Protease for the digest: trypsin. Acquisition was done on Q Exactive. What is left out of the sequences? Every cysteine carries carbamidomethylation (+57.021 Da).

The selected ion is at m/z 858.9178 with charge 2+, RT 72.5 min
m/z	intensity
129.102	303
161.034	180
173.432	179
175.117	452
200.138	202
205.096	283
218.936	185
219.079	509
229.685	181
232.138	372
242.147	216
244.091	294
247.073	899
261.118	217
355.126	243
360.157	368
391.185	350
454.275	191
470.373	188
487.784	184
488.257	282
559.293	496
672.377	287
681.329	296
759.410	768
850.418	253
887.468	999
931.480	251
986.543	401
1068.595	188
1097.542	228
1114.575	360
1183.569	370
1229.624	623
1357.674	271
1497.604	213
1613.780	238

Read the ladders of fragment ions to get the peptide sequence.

Precursor at m/z 858.9178 and 2+, hence neutral mass 1715.821 Da.

y ladder (C-terminus first), start = water + proton (19.018):
y1 175.117: +156.099 = R
y2 232.138: +57.021 = G
y4 488.257: +256.119 = maybe Q + Q
y5 559.293: +71.036 = A
y6 672.377: +113.084 = L/I
y7 759.410: +87.033 = S
y8 887.468: +128.058 = Q
y9 986.543: +99.075 = V
y11 1229.624: +243.081 = a gap (could be D + Q, or E + N, or G + W, in either order)
y12 1357.674: +128.050 = Q
From the last y ion to the whole peptide (MH+): 359.15 = a stretch that the mass alone does not identify

b ladder, read from the N-terminal end, beginning with a proton (1.007):
b2 247.073: +246.066 = a gap (could be D + M, in either order)
b3 360.157: +113.084 = L/I

Sequence with mass gaps: (246.066 Da)LQ(243.081 Da)VQSLA(256.119 Da)GR. L stands for leucine or isoleucine, which have the same mass.

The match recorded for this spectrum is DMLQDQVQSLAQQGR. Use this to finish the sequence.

Gap 246.066 -> DM (246.067)
Gap 243.081 -> DQ (243.086)
Gap 256.119 -> QQ (256.117)
The peptide's calculated mass is 1715.826 Da.

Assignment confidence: almost certain
Annotated peaks: 175.12 [y1], 219.08 [a2], 232.14 [y2], 242.15 [int LQ], 244.09 [int QD], 247.07 [b2], 360.16 [b3], 488.26 [y4], 559.29 [y5], 672.38 [y6], 759.41 [y7], 887.47 [y8], 986.54 [y9], 1229.62 [y11], 1357.67 [y12]